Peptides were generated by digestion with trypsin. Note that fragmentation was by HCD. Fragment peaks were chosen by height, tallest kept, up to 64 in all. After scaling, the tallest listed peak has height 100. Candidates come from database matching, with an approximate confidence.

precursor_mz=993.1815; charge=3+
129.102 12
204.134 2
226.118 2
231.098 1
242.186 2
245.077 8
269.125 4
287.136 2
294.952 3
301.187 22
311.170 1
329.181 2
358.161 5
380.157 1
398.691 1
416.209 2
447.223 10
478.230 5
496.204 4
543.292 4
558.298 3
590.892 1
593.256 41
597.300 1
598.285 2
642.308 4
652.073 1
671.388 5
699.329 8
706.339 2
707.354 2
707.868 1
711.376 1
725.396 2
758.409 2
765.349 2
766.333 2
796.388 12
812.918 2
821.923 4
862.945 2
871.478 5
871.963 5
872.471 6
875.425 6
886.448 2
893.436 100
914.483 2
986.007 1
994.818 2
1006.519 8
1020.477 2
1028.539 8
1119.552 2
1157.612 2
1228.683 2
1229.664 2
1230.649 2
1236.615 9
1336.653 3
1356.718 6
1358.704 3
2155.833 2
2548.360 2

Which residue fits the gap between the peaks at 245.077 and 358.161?
That is a gap of 113.084, so it matches leucine or isoleucine (L/I) (residue mass 113.084).

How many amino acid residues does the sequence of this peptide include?
Residue count: 28.

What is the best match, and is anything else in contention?
1. DEIKPQGFISLQGTQVTELPPGPEDPGK, 0.99

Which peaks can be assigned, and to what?
129.10 -> y1-18, 204.13 -> y2, 226.12 -> PQ internal, 231.10 -> TE internal, 242.19 -> IK internal, 245.08 -> b2, 269.13 -> QGT-18 internal, 287.14 -> QGT internal, 301.19 -> y3, 311.17 -> SLQ-18 internal, 329.18 -> SLQ internal, 358.16 -> b3, 398.69 -> y8^2, 416.21 -> y4, 447.22 -> y9^2, 478.23 -> PPGPE internal, 496.20 -> PGPED internal, 543.29 -> PQGFI internal, 558.30 -> b10^2, 593.26 -> PPGPED internal, 642.31 -> y6, 699.33 -> y7, 711.38 -> b6, 796.39 -> y8, 812.92 -> b15-18^2, 821.92 -> b15^2, 862.95 -> b16-17^2, 875.43 -> y17^2, 893.44 -> y9, 1006.52 -> y10, 1028.54 -> b9, 1236.62 -> y12, 1356.72 -> b12, 1358.70 -> y26-17^2

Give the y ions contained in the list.
y2, y3, y4, y6, y7, y8, y9, y10, y12 and y17.